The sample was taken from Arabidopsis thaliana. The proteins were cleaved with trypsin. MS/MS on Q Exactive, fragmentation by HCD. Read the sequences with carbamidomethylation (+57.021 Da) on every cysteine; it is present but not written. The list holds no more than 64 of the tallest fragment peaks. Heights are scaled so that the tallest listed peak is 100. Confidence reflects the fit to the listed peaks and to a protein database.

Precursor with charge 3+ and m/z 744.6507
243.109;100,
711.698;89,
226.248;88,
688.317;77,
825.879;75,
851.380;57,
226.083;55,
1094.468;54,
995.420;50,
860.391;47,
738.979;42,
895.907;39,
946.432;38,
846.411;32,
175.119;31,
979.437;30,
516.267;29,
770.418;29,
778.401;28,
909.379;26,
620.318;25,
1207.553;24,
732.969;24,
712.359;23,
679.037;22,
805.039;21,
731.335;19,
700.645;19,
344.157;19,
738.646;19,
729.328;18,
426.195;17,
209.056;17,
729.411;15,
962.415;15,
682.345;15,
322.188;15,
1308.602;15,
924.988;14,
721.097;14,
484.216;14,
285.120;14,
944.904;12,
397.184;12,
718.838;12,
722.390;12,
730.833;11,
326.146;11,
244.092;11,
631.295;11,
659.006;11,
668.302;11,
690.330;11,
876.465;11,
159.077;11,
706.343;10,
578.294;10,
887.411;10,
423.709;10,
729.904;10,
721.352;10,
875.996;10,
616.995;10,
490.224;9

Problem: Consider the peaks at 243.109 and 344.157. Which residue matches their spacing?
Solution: Taking the difference yields 101.048, in agreement with threonine (T), residue mass 101.048.

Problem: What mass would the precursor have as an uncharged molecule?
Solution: Computed: 2230.930 Da. Method: (m/z − 1.00728) × 3.

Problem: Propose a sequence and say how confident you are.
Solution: NQTAS[Phospho]PSSATLDQYGDGHFR (0.95)

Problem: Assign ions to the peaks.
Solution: [(159.077, "SA internal"), (175.119, "y(1)"), (226.083, "b(2)-17"), (243.109, "b(2)"), (244.092, "DQ internal"), (322.188, "y(2)"), (326.146, "b(3)-18"), (344.157, "b(3)"), (397.184, "b(4)-18"), (426.195, "y(7)(2+)"), (484.216, "b(5)-98"), (490.224, "y(8)(2+)"), (516.267, "y(4)"), (631.295, "y(5)"), (668.302, "b(7)-98"), (688.317, "y(6)"), (690.330, "y(12)(2+)"), (738.646, "precursor-18(3+)"), (738.979, "precursor-17(3+)"), (825.879, "y(15)(2+)"), (851.380, "y(7)"), (860.391, "y(16)-98(2+)"), (895.907, "y(17)-98(2+)"), (909.379, "y(16)(2+)"), (944.904, "y(17)(2+)"), (946.432, "y(18)-98(2+)"), (962.415, "y(8)-17"), (979.437, "y(8)"), (995.420, "y(18)(2+)"), (1094.468, "y(9)"), (1207.553, "y(10)"), (1308.602, "y(11)")]